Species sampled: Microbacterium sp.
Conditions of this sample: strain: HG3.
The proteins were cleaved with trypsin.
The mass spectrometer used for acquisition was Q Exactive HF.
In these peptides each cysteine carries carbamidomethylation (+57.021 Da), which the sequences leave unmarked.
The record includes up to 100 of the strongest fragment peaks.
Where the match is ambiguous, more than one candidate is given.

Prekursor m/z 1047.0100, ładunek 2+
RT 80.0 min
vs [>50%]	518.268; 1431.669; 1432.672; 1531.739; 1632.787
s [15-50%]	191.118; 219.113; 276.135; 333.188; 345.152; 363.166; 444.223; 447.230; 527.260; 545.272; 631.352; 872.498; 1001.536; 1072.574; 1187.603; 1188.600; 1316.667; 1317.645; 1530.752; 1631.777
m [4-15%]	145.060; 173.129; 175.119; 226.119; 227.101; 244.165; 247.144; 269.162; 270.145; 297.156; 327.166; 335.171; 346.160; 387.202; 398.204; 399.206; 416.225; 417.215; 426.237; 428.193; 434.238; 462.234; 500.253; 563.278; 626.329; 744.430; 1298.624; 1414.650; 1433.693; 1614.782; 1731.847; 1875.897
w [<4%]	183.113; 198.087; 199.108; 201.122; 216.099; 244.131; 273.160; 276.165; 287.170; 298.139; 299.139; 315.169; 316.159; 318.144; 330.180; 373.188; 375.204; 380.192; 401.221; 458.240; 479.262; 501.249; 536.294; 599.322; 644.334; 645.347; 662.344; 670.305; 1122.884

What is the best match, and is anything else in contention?
1) FAGSVTVDEDAEQIIANGTR | firm

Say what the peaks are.
145.060 is int. GS | 173.129 is int. VT-CO | 175.119 is y1 | 183.113 is int. VT-H2O | 191.118 is a2 | 198.087 is int. AGS-H2O | 201.122 is int. VT | 216.099 is int. AGS | 219.113 is b2 | 226.119 is int. GSV-H2O | 244.131 is int. GSV | 276.135 is b3 | 276.165 is y2 | 316.159 is y3-NH3 | 333.188 is y3 | 335.171 is a4 | 345.152 is b4-H2O | 363.166 is b4 | 434.238 is a5 | 444.223 is b5-H2O | 447.230 is y4 | 462.234 is b5 | 500.253 is y5-H2O | 518.268 is y5 | 545.272 is b6-H2O | 563.278 is b6 | 631.352 is y6 | 644.334 is b7-H2O | 662.344 is b7 | 744.430 is y7 | 872.498 is y8 | 1001.536 is y9 | 1072.574 is y10 | 1187.603 is y11 | 1188.600 is y11 13C | 1298.624 is y12-H2O | 1414.650 is y13-NH3 | 1431.669 is y13 | 1432.672 is y13 13C | 1530.752 is y14 | 1631.777 is y15

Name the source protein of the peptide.
Glyceraldehyde-3-phosphate dehydrogenase (NMQ05_12475, A0ACD4B3L6, Microbacterium maritypicum), residues 183 to 202.

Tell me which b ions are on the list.
b2, b3, b4, b5, b6 and b7.

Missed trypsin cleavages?
No site was missed.

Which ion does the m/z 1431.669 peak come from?
Ion: y13. m/z: 1431.669. Corresponds to the last 13 residues (DEDAEQIIANGTR), charge 1+.